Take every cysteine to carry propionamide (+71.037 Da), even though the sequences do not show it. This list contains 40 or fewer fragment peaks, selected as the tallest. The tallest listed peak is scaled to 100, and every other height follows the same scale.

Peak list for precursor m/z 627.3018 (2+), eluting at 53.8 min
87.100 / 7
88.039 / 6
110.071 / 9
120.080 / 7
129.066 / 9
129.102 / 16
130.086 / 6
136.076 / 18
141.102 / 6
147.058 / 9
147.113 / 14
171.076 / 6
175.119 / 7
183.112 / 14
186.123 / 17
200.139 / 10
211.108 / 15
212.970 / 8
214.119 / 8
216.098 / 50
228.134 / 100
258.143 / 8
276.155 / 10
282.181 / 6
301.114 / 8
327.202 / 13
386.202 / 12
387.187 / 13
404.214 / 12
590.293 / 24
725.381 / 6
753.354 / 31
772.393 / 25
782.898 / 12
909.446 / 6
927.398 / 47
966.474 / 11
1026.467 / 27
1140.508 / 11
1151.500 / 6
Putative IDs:
1) INVCYWQEK [0.99]
Mods: only the fixed ones | Calculated mass: 1252.5910 Da | Matched intensity: 66% | Backbone bonds with an ion: 8 of 8 | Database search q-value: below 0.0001 | Order not shown by the fragments: none
Fragment assignments:
mz,ion
147.113,y1+
276.155,y2+
404.214,y3+
590.293,y4+
753.354,y5+
927.398,y6+
1026.467,y7+
1140.508,y8+
228.134,b2+
327.202,b3+
129.102,y1-H2O+
130.086,y1-NH3+
258.143,y2-H2O+
386.202,y3-H2O+
387.187,y3-NH3+
211.108,b2-NH3+
200.139,a2+
186.123,NV-CO internal
214.119,NV internal
136.076,immonium Y

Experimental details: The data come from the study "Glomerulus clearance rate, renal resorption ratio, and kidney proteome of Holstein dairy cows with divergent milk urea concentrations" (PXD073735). The analysed material came from Bos taurus. Experimental condition: strain: German Holstein; material: kidney cortex and medulla; medium: total mixed ration, 15% crude protein. Protease used: trypsin. The mass spectrometer used for acquisition was Q Exactive HF.